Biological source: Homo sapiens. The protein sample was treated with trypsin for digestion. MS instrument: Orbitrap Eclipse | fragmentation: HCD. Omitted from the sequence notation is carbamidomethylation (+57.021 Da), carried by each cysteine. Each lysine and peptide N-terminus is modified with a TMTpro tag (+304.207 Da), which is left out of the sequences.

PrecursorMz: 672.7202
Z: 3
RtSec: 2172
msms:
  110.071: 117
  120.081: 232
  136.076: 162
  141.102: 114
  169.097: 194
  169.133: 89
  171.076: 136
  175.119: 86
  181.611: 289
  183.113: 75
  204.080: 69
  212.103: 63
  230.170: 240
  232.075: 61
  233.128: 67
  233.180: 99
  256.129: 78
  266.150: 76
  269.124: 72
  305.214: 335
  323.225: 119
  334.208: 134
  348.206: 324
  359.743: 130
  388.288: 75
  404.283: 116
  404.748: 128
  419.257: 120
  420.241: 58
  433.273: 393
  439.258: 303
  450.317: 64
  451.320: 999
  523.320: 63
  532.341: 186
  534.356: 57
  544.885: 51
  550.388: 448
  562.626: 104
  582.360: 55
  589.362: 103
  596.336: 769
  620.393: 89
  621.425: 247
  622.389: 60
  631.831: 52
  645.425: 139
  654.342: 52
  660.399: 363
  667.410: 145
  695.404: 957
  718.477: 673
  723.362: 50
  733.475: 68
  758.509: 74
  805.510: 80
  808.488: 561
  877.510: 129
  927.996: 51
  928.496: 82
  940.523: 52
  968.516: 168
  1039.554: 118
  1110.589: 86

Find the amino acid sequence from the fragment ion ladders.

The neutral mass of the precursor (m/z 672.7202, 3+) is 2015.139 Da.

y ladder, starting at 19.018 for water plus a proton, read from the C-terminus:
y1 451.320: +432.302 = K(+304.21)
y2 550.388: +99.068 = V
y3 621.425: +71.037 = A
y4 718.477: +97.052 = P
y5 805.510: +87.033 = S
Subtracting the last y ion from MH+: 1210.64 = a gap that this step does not resolve

b ladder (N-terminus first), start = proton (1.007):
b1 433.273: +432.266 = Q with the terminal +304.21
b2 596.336: +163.063 = Y
b3 695.404: +99.068 = V
b4 808.488: +113.084 = L/I
b5 968.516: +160.028 = C(+57.02)
b6 1039.554: +71.038 = A
b7 1110.589: +71.035 = A

From b 1110.589, y 805.510 and the neutral mass: 101.05 = T

Peptide: QYVLCAATSPAVK | calculated mass: 2015.137 Da. The masses do not tell L from I, so that choice is not read from the ladders.

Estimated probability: 0.99
Explained peaks:
y1 451.32
b3 695.40
b2 596.34
y4 718.48
b4 808.49
y2 550.39
b1 433.27
intact tag 305.21
y3 621.43
int PA 169.10
b5 968.52
immonium Y 136.08
a3 667.41
y4^2 359.74
b6 1039.55
int PA-28 141.10
b7 1110.59
y5 805.51
int SPA 256.13
int CA-28 204.08
int CA 232.08
a5 940.52